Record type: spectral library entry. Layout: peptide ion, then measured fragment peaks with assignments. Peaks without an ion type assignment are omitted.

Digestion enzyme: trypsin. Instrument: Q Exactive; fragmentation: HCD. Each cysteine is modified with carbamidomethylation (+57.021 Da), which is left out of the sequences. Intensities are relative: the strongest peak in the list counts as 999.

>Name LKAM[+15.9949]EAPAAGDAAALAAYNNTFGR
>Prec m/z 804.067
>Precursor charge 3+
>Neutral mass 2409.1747
mz	Int.	Ion
175.119	121	y1
232.140	117	y2
379.208	106	y3
412.182	134	internal PAAGD
536.260	288	b11++
571.779	413	b12++
594.300	164	y5
607.298	433	b13++
642.816	427	b14++
660.339	228	b6
699.360	132	b15++
708.342	408	y6
734.878	102	b16++
828.427	116	b8
871.405	800	y7
942.442	999	y8
1013.479	998	y9
1054.494	267	b11-NH3
1126.564	363	y10
1197.602	205	y11
1284.627	142	b14
END
ID confidence: confident

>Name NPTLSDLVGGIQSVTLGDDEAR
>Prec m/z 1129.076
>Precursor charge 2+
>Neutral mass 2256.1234
mz	Int.	Ion
175.119	185	y1
212.103	140	b2
215.139	82	internal TL
228.135	82	internal GGI
295.141	164	b3-H2O
313.151	95	b3
375.201	89	y3
408.225	146	b4-H2O
490.225	105	y4
628.295	171	b6
662.273	273	y6
723.368	91	b7-H2O
741.380	244	b7
775.358	125	y7
840.449	250	b8
876.408	352	y8
975.470	88	y9
1062.510	202	y10
1067.574	88	b11
1190.567	295	y11
1303.655	93	y12
1360.674	231	y13
1417.693	999	y14
1516.762	337	y15
1629.845	117	y16
1744.880	124	y17
1831.904	298	y18
END
ID confidence: confident